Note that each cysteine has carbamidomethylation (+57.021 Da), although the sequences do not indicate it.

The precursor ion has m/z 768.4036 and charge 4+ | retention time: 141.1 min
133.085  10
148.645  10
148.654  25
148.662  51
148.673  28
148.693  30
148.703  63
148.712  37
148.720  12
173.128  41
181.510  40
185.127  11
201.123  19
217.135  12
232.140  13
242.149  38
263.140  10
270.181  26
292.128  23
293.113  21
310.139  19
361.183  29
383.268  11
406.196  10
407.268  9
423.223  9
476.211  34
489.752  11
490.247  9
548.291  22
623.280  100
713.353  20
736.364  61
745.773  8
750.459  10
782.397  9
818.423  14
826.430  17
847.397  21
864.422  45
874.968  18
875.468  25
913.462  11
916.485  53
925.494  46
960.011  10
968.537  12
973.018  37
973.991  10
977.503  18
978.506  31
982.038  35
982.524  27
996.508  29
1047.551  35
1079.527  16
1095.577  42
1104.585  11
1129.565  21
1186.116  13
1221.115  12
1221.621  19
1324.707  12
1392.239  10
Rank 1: AVVLFDEVDKAHPDVLTIMLQLFDEGR 0.99
PTMs: none | Monoisotopic mass: 3069.5845 Da | Explained intensity: 47% | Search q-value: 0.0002 | From protein: Mitochondrial disaggregase (CLPB, Q9H078) | Residues: 449-475 | Protein's organism: Homo sapiens | Measured neutral mass: 3069.585 Da | Cleavage: one end was not made by the enzyme | Stretches of unproven order: A1-V3, F5-H12, P13-V15, G26-R27
Peaks accounted for:
232.14 y2
361.18 y3
476.21 y4
623.28 y5
736.36 y6
864.42 y7
977.50 y8
1221.62 y10
270.18 b3
383.27 b4
1324.71 b12
818.42 b15^2
874.97 b16^2
925.49 b17^2
982.04 b18^2
1047.55 b19^2
847.40 y7-NH3
916.49 b17-H2O^2
973.02 b18-H2O^2
1095.58 b20-NH3^2
242.15 int(LQ)
875.47 b16^2+i

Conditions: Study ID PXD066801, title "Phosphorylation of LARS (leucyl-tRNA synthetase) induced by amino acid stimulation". The biological source of the sample is Homo sapiens. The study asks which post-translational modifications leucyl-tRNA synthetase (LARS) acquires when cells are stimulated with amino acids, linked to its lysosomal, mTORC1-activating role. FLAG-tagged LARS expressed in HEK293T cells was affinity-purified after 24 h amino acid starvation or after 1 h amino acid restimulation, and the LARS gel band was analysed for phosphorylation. Sample conditions: strain: HEK293T; material: cells; genotype: overexpression of FLAG-tagged LARS; extract: anti-FLAG affinity purification, in-gel digest of LARS band. Proteolysis was carried out with trypsin. Analysis was carried out on Orbitrap Eclipse.